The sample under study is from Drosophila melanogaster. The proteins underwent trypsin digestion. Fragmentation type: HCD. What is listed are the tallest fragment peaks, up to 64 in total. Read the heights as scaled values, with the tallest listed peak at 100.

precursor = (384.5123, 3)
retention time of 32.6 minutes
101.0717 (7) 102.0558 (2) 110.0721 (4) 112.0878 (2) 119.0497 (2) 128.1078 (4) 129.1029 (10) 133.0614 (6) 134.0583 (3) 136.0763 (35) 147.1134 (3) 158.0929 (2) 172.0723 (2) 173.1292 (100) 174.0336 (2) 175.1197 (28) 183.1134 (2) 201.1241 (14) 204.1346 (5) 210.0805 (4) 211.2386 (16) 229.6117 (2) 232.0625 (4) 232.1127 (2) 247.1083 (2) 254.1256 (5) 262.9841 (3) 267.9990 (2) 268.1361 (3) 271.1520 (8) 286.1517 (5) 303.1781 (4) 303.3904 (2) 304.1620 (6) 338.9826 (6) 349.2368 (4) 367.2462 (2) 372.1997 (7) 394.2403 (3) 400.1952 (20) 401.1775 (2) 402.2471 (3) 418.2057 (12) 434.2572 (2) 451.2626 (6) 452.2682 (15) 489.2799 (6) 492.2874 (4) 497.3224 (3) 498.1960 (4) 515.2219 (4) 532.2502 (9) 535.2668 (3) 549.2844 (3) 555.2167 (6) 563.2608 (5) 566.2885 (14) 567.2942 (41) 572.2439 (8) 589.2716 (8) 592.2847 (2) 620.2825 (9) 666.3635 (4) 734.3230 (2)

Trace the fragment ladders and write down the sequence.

The neutral mass is 1150.515 Da for the 3+ precursor at m/z 384.5123.

y series, reading in from the C-terminus, initial value water plus a proton (19.018):
y1 175.1197: +156.1019 = R
y2 304.1620: +129.0423 = E
y3 418.2057: +114.0437 = N
y4 532.2502: +114.0445 = N
y5 589.2716: +57.0214 = G
Last y ion to whole peptide (MH+): 562.25 = a stretch that the mass alone does not identify

We read the b series from the N-terminus, starting from a proton (1.007):
b2 271.1520: +270.1447 = possibly N + R (order not shown)
b3 400.1952: +129.0432 = E
b4 563.2608: +163.0656 = Y
b5 620.2825: +57.0217 = G
b6 734.3230: +114.0405 = N
Last b -> MH+ - H2O (whole peptide): 399.19 = a stretch that the mass alone does not identify

From these steps alone: [gap 270.1447]EYGNNER.

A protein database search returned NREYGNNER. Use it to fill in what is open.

Gap 270.1447 -> NR (270.144)
Its calculated mass is 1150.512 Da, and the precursor gives 1150.515.

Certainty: high
Peak labels:
immonium E 102.06
immonium R-NH3 112.09
immonium Y 136.08
y_1-NH3 158.09
y_1 175.12
b_2-NH3 254.13
b_2 271.15
y_2-H2O 286.15
y_2 304.16
a_3 372.20
b_3 400.20
y_3-NH3 401.18
y_3 418.21
y_4-NH3 515.22
y_4 532.25
a_4 535.27
b_4 563.26
y_5-NH3 572.24
y_5 589.27
a_5 592.28
b_5 620.28
b_6 734.32